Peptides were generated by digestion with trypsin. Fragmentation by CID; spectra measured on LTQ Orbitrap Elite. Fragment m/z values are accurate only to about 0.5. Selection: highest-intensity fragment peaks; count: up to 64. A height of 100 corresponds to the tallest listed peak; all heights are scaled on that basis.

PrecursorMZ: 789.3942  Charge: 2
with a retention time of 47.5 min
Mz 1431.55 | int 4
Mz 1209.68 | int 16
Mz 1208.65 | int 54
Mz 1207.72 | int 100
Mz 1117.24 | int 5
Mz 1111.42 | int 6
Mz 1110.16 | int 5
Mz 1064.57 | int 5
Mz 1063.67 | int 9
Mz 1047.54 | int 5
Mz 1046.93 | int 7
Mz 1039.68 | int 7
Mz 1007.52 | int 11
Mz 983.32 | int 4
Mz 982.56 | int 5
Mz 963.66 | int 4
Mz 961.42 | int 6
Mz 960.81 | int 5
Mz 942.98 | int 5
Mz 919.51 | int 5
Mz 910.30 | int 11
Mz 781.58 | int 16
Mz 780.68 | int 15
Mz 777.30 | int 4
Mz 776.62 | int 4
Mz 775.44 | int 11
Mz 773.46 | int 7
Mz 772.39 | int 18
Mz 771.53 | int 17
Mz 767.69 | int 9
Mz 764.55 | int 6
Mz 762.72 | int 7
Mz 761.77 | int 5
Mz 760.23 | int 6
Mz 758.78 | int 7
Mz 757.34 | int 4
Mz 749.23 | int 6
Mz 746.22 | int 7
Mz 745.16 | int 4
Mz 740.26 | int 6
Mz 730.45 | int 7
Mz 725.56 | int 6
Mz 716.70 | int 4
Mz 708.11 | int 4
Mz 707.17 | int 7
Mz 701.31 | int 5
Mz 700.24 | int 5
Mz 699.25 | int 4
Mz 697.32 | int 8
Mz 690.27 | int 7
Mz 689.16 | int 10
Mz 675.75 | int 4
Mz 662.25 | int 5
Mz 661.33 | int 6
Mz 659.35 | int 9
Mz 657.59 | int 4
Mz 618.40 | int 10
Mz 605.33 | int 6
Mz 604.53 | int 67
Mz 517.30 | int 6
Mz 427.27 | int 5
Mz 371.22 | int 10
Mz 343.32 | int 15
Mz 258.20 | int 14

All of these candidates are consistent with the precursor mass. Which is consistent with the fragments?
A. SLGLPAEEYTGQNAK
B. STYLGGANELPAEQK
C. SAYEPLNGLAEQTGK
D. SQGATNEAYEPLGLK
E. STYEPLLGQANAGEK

A
Matched b and y fragment ions: 14 for A, 3 for B, 4 for C, 2 for D and 2 for E.

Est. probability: 0.99
What each peak is: 258.20 = b3; 343.32 = a4; 371.22 = b4; 517.30 = y5; 604.53 = y11^2; 618.40 = y6; 764.55 = y7-NH3; 780.68 = prec-H2O^2; 781.58 = y7; 910.30 = y8; 1039.68 = y9; 1207.72 = y11; 1208.65 = y11 isotope; 1431.55 = b14